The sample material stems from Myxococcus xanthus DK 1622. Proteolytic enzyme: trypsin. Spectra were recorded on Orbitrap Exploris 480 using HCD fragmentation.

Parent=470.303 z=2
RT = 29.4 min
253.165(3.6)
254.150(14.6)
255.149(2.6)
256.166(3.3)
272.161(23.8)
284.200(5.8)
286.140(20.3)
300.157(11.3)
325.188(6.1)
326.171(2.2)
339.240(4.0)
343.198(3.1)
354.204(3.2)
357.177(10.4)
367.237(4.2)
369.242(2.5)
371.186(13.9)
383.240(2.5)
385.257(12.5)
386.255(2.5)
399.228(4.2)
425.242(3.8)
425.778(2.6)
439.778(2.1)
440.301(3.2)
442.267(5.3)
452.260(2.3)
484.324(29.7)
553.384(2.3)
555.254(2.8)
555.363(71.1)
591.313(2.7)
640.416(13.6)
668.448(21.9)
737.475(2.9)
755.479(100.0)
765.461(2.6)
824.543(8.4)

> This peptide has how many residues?
Residue count: 9.

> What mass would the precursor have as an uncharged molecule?
It comes to 938.591 Da, via (m/z − 1.00728) × 2.

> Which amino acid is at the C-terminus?
Proline, P.

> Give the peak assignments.
ion	m/z
y3 +LRP	385.257
y4 +V	484.324
y5 +A	555.363
y6 +L	668.448
y7 +S	755.479
b3 +ALS	272.161
b8	824.543
y2-NH3	255.149
y7-H2O	737.475
y7-H2O++	369.242
y8-H2O++	425.778
b3-H2O	254.150
b4-H2O	367.237
internal-LAV	284.200
internal-AVLR	440.301

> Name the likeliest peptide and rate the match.
- ALSLAVLRP - firm

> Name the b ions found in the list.
b3 and b8.

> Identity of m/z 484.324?
m/z 484.324 is identified as y4, representing the last 4 residues (VLRP), charge 1+.